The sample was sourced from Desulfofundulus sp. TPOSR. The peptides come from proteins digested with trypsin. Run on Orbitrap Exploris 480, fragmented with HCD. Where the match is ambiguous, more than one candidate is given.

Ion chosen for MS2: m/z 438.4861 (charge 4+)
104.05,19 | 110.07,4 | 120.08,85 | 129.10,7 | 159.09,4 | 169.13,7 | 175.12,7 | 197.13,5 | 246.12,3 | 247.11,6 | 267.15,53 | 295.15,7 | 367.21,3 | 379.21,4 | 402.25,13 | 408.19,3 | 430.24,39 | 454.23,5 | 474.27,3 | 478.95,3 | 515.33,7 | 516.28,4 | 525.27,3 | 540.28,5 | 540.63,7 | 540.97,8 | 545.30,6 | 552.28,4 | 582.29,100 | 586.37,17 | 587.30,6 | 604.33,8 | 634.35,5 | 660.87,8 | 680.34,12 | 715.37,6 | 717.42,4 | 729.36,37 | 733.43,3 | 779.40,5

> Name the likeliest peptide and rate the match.
1) MGEILKNHLQAHFGR 0.99

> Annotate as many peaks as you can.
ion	m/z
immonium M	104.05
immonium H	110.07
immonium F	120.08
y1	175.12
y3	379.21
y4	516.28
y9^2	540.28
y14^3	540.63
y14^3+i	540.97
y5	587.30
y10^2	604.33
y11^2	660.87
y6	715.37
y12^2	717.42
Another precursor seems to contribute: FFGASGYK, charge 2, m/z 438.72; its peaks: b2 295.15, y4 454.23, y5 525.27, y6 582.29, y7 729.36